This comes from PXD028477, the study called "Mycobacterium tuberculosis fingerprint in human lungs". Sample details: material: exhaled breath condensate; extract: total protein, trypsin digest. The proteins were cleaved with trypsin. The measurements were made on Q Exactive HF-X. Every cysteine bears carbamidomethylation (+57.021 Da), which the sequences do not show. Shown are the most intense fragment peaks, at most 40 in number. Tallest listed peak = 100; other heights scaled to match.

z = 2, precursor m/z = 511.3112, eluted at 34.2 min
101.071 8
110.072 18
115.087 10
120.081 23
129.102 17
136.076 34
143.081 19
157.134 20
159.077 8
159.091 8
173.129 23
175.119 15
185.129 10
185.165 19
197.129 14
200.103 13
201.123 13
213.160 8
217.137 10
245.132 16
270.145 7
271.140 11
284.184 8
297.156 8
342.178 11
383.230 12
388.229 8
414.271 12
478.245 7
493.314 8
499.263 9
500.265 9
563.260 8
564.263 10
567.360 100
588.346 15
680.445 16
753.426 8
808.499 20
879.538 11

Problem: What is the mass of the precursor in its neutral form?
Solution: In daltons, 1020.608, from (m/z − 1.00728) × 2.

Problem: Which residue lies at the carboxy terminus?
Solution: Arginine (R).

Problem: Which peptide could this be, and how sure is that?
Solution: AAAGALPVVPR, 0.99

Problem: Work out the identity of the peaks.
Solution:
- y5+, 567.360
- y8+, 808.499
- b2+, 143.081
- y6+, 680.445
- y1+, 175.119
- int AAG, 200.103
- b4+, 271.140
- b5+, 342.178
- y9+, 879.538
- a2+, 115.087
- y5++, 284.184

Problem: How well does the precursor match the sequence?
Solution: The computed m/z is 511.3113; the error is therefore -0.2 ppm.